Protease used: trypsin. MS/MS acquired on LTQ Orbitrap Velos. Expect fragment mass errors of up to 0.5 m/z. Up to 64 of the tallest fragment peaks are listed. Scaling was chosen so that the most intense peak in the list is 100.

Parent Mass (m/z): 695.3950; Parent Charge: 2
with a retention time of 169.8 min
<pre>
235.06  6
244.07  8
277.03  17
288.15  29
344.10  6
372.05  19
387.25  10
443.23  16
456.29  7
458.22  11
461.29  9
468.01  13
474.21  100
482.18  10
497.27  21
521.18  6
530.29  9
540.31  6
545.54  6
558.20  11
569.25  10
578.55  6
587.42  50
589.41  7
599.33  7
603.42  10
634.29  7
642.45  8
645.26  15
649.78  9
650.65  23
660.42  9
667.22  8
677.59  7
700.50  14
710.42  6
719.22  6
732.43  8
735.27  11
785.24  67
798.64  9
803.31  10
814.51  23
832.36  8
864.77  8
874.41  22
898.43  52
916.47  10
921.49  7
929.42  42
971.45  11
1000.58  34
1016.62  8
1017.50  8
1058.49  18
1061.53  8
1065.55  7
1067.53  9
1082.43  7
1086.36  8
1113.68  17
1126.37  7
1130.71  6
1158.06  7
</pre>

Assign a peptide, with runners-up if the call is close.
* EFIADNIISVLR	0.99

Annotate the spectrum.
- 277.03: b2
- 288.15: y2
- 387.25: y3
- 443.23: b4-H2O
- 461.29: b4
- 474.21: y4
- 558.20: b5-H2O
- 587.42: y5
- 700.50: y6
- 803.31: b7
- 814.51: y7
- 898.43: b8-H2O
- 916.47: b8
- 929.42: y8
- 1000.58: y9
- 1113.68: y10

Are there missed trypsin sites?
Zero missed sites.

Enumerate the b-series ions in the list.
b2, b4, b7 and b8.

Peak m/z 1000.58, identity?
The peak at m/z 1000.58 comes from y9, that is, the last 9 residues (ADNIISVLR), charge 1+.

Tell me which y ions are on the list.
y2, y3, y4, y5, y6, y7, y8, y9 and y10.